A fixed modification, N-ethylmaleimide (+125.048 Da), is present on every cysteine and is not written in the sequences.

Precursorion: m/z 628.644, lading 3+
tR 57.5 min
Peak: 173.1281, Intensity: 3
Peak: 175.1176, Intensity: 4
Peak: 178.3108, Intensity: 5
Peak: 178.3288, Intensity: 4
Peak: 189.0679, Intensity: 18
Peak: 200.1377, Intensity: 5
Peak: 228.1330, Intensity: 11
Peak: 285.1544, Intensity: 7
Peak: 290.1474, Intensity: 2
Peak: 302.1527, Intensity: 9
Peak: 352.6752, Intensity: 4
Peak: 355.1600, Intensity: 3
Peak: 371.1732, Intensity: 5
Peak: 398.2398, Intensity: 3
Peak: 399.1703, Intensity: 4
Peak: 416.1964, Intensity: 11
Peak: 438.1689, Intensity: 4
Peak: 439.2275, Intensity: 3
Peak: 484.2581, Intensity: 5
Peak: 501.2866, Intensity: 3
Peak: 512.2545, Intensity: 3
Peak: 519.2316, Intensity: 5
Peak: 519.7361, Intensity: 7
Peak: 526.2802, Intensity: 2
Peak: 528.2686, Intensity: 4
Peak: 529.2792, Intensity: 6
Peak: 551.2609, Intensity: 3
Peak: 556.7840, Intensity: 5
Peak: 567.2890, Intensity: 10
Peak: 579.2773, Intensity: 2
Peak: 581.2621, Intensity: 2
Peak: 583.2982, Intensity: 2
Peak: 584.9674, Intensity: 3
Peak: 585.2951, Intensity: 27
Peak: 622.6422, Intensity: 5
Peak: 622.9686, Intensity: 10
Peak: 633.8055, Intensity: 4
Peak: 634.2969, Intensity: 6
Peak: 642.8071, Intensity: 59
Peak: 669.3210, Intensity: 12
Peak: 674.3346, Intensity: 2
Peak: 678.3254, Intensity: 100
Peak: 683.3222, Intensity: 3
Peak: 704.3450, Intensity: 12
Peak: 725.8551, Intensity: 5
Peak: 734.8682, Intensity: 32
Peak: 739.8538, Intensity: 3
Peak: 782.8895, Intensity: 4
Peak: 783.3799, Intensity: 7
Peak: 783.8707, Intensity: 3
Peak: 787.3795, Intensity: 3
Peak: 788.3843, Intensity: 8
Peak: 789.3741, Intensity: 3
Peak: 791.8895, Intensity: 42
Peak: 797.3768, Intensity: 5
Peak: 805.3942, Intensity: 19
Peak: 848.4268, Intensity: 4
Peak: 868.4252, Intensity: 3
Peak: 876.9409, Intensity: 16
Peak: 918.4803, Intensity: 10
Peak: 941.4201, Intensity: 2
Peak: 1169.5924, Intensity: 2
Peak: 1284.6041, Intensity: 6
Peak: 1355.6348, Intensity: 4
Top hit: MGLNLADGGHLTHGAYTR
Confidence in the match: almost certain, 99%
Other candidates: n/a
Modified residues: none
Formula: C80H126N26O25S
Theoretical neutral mass: 1882.9108 Da
Share of listed intensity explained: 86%
Backbone bonds with an ion: 15 of 17
Protein: glycine hydroxymethyltransferase (FGENESH: predicted gene_10.321, A0A0K3CKY5)
Residues: 131-148
Organism: Rhodotorula toruloides
Measured neutral mass: 1882.910 Da
Termini: one end was not made by the enzyme
Ion assignments: y1 at 175.1176; y3 at 439.2275; y5 at 567.2890; y6 at 704.3450; y6++ at 352.6752; y7 at 805.3942; y8 at 918.4803; y9++ at 528.2686; y10++ at 556.7840; y11 at 1169.5924; y11++ at 585.2951; y12 at 1284.6041; y12++ at 642.8071; y13 at 1355.6348; y13++ at 678.3254; y14++ at 734.8682; y15++ at 791.8895; y16++ at 848.4268; y17++ at 876.9409; y17+++ at 584.9674; b2 at 189.0679; b3 at 302.1527; b4 at 416.1964; b5 at 529.2792; y7-H2O at 787.3795; y12-H2O++ at 633.8055; y12-NH3++ at 634.2969; y13-H2O++ at 669.3210; y14-H2O++ at 725.8551; y15-H2O++ at 782.8895; y15-NH3++ at 783.3799; y17-NH3++ at 868.4252; b4-NH3 at 399.1703; b5-NH3 at 512.2545; b6-NH3 at 583.2982; a5 at 501.2866; p-H2O+++ at 622.6422; p-NH3+++ at 622.9686; internal LN-CO at 200.1377; internal LN at 228.1330; internal GLN at 285.1544; internal GLNL at 398.2398

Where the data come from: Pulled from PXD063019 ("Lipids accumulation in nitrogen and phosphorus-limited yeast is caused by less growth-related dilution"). Species in the dataset: Yarrowia lipolytica and Rhodotorula toruloides. Experimental condition: strain: IFO0880; material: cells; method: label-free data-dependent acquisition, Orbitrap Fusion Lumos. Enzymatic digestion was performed using trypsin. Fragmentation mode: HCD.